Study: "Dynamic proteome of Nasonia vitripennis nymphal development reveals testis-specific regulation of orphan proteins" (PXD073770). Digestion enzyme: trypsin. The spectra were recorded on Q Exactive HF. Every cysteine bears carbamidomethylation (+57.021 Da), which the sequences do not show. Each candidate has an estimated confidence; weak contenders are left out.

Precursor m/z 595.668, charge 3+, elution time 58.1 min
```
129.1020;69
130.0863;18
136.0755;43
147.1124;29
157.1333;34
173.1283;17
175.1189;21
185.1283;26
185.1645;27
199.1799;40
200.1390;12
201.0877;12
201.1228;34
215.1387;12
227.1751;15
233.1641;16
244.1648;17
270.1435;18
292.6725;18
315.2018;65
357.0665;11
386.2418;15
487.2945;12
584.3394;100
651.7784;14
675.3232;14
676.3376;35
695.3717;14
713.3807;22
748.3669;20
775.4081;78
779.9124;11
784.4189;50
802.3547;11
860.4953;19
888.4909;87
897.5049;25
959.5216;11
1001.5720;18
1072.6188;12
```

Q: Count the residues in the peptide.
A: The peptide is 17 residues long.

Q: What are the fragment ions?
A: 147.1124 = y1 +K | 315.2018 = y3 +PA | 386.2418 = y4 +A | 584.3394 = y6 +PT | 292.6725 = y6^2 | 713.3807 = y7 +E | 784.4189 = y8 +A | 897.5049 = y9 +L | 676.3376 = b6 | 775.4081 = b7 +V | 888.4909 = b8 +I | 1001.5720 = b9 +L | 1072.6188 = b10 +A | 129.1020 = y1-H2O | 130.0863 = y1-NH3 | 201.1228 = y2-NH3 | 695.3717 = y7-H2O | 200.1390 = a3 | 860.4953 = a8 | 157.1333 = internal LA-CO | 185.1283 = internal LA | 199.1799 = internal IL-CO | 201.0877 = internal AE | 227.1751 = internal IL | 270.1435 = internal PTA | 136.0755 = Imm-Y

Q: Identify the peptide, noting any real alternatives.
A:
1) GGLRYEVILAEPTAPAK - 99%

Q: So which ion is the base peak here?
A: The signal at m/z 584.3394 corresponds to y6, namely the last 6 residues (PTAPAK), charge 1+.